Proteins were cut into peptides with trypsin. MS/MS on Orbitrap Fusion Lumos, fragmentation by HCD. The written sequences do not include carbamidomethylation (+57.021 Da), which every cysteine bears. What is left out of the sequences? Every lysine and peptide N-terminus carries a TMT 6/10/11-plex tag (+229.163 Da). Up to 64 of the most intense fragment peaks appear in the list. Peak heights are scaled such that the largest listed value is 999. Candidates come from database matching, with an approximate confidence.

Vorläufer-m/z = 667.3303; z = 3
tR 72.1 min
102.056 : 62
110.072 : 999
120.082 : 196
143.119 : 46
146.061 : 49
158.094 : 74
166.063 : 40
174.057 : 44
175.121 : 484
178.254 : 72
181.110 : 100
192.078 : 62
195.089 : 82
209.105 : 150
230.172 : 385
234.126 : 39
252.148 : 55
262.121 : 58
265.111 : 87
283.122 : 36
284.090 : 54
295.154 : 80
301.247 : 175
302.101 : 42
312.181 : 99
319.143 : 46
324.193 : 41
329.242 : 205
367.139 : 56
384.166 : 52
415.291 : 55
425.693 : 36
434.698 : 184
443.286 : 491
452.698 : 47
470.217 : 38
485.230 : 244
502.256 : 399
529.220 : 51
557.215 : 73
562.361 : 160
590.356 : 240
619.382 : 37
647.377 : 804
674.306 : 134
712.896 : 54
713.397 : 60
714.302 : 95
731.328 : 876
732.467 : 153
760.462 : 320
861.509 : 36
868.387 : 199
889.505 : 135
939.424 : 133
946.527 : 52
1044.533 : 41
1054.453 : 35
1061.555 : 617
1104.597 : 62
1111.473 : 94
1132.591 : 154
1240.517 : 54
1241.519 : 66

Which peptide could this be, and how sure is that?
#1 VNFGIEGDAHGGDW(+3.99)HR [0.90]

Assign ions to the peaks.
102.056,imm E
110.072,imm H
120.082,imm F
158.094,y1-17
175.121,y1
181.110,internal-AH-28
195.089,internal-HG
209.105,internal-AH
230.172,intact tag
234.126,internal-NF-28
262.121,internal-NF
284.090,internal-EGD-18
295.154,y2-17
301.247,a1
302.101,internal-EGD
312.181,y2
319.143,internal-NFG
329.242,b1
367.139,internal-HGGD
415.291,a2
425.693,y7-18^2
434.698,y7^2
443.286,b2
470.217,y8^2
485.230,y3-17
502.256,y3
562.361,a3
590.356,b3
619.382,a4
647.377,b4
674.306,y5
714.302,y6-17
731.328,y6
732.467,a5
760.462,b5
861.509,a6
868.387,y7
889.505,b6
939.424,y8
946.527,b7
1044.533,b8-17
1054.453,y9
1061.555,b8
1104.597,a9
1111.473,y10
1132.591,b9
1240.517,y11
1241.519,y11 iso1

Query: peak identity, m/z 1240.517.
The ion observed at m/z 1240.517 is y11. It represents the last 11 residues (EGDAHGGDWHR), charge 1+.

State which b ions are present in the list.
b1, b2, b3, b4, b5, b6, b7, b8 and b9.

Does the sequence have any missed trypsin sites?
Missed cleavages: none.